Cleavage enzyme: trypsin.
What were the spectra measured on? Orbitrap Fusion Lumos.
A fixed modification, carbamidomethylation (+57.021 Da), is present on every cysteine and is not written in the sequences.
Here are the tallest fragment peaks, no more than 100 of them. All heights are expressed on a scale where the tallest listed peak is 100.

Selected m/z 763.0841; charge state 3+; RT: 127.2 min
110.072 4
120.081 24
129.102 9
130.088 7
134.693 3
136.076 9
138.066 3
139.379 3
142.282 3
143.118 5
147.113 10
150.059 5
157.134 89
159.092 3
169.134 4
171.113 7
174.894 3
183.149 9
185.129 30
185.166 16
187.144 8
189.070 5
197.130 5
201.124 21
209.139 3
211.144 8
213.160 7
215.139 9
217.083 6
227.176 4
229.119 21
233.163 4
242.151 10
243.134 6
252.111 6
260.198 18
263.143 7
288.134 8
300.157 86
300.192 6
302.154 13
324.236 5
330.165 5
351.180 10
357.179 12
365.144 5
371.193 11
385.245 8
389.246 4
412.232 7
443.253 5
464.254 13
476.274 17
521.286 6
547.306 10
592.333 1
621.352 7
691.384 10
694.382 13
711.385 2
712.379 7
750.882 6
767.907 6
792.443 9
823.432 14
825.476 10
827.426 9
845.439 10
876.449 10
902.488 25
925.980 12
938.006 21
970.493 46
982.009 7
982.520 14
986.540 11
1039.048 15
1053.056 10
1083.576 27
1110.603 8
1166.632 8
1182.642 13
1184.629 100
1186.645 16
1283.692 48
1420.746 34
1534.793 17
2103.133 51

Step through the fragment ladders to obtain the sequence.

Precursor at m/z 763.0841 and 3+, hence neutral mass 2286.230 Da.

From a start of water plus a proton (19.018), the y ions read from the C-terminal end:
y1 147.113: +128.095 = K
y2 260.198: +113.085 = L/I
y3 389.246: +129.048 = E
y4 476.274: +87.028 = S
y5 547.306: +71.032 = A
y6 694.382: +147.076 = F
y7 823.432: +129.050 = E
y8 970.493: +147.061 = F
y9 1083.576: +113.083 = L/I
y10 1184.629: +101.053 = T
y11 1283.692: +99.063 = V
y12 1420.746: +137.054 = H
y13 1534.793: +114.047 = N
y? 2103.133: +568.340 = a gap, not read here
The whole peptide (MH+) lies 184.10 above the last y ion, matching possibly A + L/I, or P + S (order not shown)

b series read N-terminus first; origin at a proton (1.007):
b2 185.129: +184.122 = possibly A + L/I (order not shown)
b3 300.157: +115.028 = D

From b 300.157, y 1534.793 and the neutral mass: 453.30 = a gap, not read here

Reading, N- to C-terminus: <184.122>D<453.30>NHVTLFEFASELK (unresolved stretches are given as masses). I and L are not distinguished.

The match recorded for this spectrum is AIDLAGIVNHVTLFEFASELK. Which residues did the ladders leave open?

The gap of 184.122 is AI, calculated 184.121.
The gap of 453.30 is LAGIV, calculated 453.295.
The peptide's calculated mass is 2286.226 Da.

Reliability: 99%
Annotated peaks: 147.113 y1, 260.198 y2, 389.246 y3, 476.274 y4, 547.306 y5, 694.382 y6, 823.432 y7, 970.493 y8, 1083.576 y9, 1184.629 y10, 1283.692 y11, 1420.746 y12, 1534.793 y13, 767.907 y13²⁺, 902.488 y16²⁺, 938.006 y17²⁺, 2103.133 y19, 185.129 b2, 300.157 b3, 129.102 y1-H2O, 130.088 y1-NH3, 986.540 b10-H2O, 157.134 a2, 143.118 int(GI-CO), 171.113 int(GI), 185.166 int(IV-CO), 187.144 int(TL-CO), 197.130 int(TL-H2O), 201.124 int(VT), 213.160 int(IV), 215.139 int(TL), 217.083 int(SE), 229.119 int(ID), 242.151 int(LAG), 243.134 int(EL), 252.111 int(NH), 330.165 int(SEL), 351.180 int(VNH), 357.179 int(DLAG), 110.072 Imm-H, 120.081 Imm-F